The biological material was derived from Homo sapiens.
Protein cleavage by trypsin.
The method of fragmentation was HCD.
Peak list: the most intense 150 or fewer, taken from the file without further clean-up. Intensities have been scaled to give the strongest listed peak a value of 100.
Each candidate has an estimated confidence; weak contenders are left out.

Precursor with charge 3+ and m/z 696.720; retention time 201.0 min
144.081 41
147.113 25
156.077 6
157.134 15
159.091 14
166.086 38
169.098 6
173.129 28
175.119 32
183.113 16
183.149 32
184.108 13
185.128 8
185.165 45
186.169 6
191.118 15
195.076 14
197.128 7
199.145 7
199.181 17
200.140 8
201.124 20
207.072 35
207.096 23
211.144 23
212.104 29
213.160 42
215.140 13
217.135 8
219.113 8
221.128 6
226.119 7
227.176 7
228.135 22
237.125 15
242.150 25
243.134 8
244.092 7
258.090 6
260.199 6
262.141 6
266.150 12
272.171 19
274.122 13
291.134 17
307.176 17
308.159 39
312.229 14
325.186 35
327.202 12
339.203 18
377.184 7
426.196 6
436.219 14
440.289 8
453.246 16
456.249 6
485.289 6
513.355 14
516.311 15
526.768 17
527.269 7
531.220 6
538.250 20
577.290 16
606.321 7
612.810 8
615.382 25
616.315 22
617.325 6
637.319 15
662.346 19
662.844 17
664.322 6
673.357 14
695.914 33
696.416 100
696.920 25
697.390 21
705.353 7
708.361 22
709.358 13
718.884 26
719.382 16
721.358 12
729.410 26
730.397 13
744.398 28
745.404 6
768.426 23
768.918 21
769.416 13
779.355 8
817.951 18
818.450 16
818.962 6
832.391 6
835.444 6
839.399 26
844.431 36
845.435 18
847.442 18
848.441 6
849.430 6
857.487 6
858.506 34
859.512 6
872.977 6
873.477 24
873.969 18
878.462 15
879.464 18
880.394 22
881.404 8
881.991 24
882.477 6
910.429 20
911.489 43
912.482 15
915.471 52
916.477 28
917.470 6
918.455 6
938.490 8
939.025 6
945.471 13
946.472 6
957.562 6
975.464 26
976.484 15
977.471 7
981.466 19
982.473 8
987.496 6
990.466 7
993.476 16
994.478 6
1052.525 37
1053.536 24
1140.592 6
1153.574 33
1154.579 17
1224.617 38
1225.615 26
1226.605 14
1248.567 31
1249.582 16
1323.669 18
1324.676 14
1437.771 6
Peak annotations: 175.12 y1 +R, 272.17 y2 +P, 485.29 y4 +NV, 616.32 y5 +M, 729.41 y6 +I, 844.43 y7 +D, 915.47 y8 +A, 1052.53 y9 +H, 526.77 y9(2+), 1153.57 y10 +T, 577.29 y10(2+), 1224.62 y11 +A, 612.81 y11(2+), 1323.67 y12 +V, 662.35 y12(2+), 718.88 y13(2+) +L, 768.43 y14(2+) +V, 817.95 y15(2+) +V, 881.99 y16(2+) +Q, 212.10 b2 +NP, 325.19 b3 +L, 453.25 b4 +Q, 872.98 y16-H2O(2+), 873.48 y16-NH3(2+), 195.08 b2-NH3, 307.18 b3-H2O, 308.16 b3-NH3, 436.22 b4-NH3, 184.11 a2, 312.23 VVL internal, 327.20 QVV internal, 339.20 PLQ internal, 440.29 LQVV internal, 527.27 y9(2+)+i, 662.84 y12(2+)+i, 719.38 y13(2+)+i, 818.45 y15(2+)+i, 845.44 y7+i, 916.48 y8+i, 1053.54 y9+i, 1154.58 y10+i, 1225.62 y11+i, 1324.68 y12+i
Plausible peptides:
#1 NPLQVVLVATHADIMNVPR picked at isotope +1, 0.90
Formula: C92H155N27O26S | Intensity explained: 36% | Bond coverage: 16 of 18 | Residues whose order the peaks leave open: N1-P2, N16-V17